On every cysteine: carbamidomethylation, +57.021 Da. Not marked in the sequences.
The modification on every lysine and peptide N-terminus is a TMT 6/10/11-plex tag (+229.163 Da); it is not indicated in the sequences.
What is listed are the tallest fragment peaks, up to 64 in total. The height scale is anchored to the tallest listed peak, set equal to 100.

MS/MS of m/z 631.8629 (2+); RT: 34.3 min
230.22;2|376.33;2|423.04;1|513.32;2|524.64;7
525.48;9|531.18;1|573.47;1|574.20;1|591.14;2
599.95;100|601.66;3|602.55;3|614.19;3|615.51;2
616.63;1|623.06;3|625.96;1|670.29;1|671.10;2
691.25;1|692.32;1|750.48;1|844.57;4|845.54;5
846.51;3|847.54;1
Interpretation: GPELM[Oxidation]NK 90%
PTMs: oxidation on M5 | Monoisotopic mass: 1261.7106 Da | Precursor error: +0.5 ppm | Share of listed intensity explained: 2% | Measured neutral mass: 1261.711 Da
Ion assignments: 623.06: prec-18^2+

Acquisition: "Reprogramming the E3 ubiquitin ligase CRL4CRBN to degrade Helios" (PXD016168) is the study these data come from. The sample was obtained from Homo sapiens. Sample details: run type: fraction series; strain: Jurkat; material: cells; health: T-cell acute lymphoblastic leukemia cell line; time: 4 hours; tmt channels: vehicle (DMSO) x3, ALV1 1 µM, ALV2 1 µM; fraction: 13. Digestion of the proteins employed trypsin. Mass spectrometer: Orbitrap Fusion Lumos. Fragmentation method: CID. The fragment scans are low resolution (about ±0.5 m/z).